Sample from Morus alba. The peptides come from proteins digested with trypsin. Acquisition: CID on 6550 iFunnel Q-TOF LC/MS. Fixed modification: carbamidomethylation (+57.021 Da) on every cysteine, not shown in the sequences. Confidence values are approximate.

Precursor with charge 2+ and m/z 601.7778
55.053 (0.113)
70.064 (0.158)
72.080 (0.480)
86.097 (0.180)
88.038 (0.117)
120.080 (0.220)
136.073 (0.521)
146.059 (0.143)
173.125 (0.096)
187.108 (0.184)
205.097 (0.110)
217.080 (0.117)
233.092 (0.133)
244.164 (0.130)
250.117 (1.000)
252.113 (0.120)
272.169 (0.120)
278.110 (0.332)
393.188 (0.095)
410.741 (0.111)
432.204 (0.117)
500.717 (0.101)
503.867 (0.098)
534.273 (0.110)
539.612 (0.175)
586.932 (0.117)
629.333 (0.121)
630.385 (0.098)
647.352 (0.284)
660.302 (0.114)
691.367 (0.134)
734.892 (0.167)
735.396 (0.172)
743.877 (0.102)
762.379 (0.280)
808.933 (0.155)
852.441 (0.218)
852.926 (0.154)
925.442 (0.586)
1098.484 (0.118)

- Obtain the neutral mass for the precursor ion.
  1201.541 Da, from (m/z − 1.00728) × 2.

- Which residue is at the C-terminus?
  R = arginine.

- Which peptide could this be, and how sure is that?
  NYYDIDFPR
Probability correct: 99%

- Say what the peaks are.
  272.169 = y2 +PR, 534.273 = y4 +DF, 647.352 = y5 +I, 762.379 = y6 +D, 925.442 = y7 +Y, 278.110 = b2 +NY, 629.333 = y5-18, 250.117 = a2, 70.064 = imm P, 86.097 = imm L/I, 88.038 = imm D, 120.080 = imm F, 136.073 = imm Y

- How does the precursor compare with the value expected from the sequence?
  The calculated m/z is 601.7775, so the error is +0.5 ppm.

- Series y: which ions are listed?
  y2, y4, y5, y6 and y7.

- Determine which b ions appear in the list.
  b2.

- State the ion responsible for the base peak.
  m/z 250.117 is identified as a2, representing the first 2 residues (NY), charge 1+, minus CO.